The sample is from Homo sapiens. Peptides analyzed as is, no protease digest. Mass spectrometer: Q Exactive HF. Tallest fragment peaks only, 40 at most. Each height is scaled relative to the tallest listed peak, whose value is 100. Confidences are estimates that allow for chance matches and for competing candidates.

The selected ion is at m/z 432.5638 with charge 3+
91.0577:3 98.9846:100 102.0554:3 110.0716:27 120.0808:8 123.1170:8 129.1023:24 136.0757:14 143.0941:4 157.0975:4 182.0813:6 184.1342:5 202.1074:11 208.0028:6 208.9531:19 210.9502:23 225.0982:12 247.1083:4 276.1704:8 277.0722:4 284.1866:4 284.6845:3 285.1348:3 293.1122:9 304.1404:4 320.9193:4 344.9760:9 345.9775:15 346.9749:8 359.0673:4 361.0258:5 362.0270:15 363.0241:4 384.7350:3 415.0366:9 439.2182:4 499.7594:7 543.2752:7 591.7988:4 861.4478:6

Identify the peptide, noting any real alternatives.
LPSHFKFKEY [very strong, 99%]

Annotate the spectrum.
182.08: y1
439.22: y3
861.45: y6
499.76: y7²⁺
543.28: y8²⁺
591.80: y9²⁺
293.11: y2-H2O
285.13: y4-NH3²⁺
102.06: E immonium
110.07: H immonium
120.08: F immonium
136.08: Y immonium

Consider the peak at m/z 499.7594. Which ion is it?
That peak, m/z 499.7594, is y7²⁺: the last 7 residues (HFKFKEY), charge 2+.

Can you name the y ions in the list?
y1, y3, y6, y7, y8 and y9.